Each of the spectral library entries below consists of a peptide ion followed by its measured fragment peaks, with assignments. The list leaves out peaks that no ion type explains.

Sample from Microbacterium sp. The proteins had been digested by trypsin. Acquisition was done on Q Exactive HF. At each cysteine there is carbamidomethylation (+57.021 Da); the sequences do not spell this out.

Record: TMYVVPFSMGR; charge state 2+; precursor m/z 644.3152
104.053   39 immonium M
120.081   85 immonium F
136.076   402 immonium Y
175.120   206 y1
205.100   523 a2
233.096   556 b2
235.144   211 int(YV-CO)
263.139   260 int(YV)
295.110   35 int(MY)
332.161   32 int(PFS)
396.160   347 b3
450.212   37 y4
467.230   47 a4
495.228   103 b4
677.310   44 y6-NH3
694.335   1000 y6
793.402   348 y7
892.469   272 y8
1055.536   347 y9
Chance of being right: 0.99

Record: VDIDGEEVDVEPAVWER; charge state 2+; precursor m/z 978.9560
159.091   231 immonium W
171.113   224 int(AV)
175.119   853 y1
215.102   235 b2
490.242   201 y3
757.400   981 y6
886.441   307 y7
985.511   318 y8
1100.541   1000 y9
1199.606   291 y10
1629.746   245 y14
Chance of being right: 0.90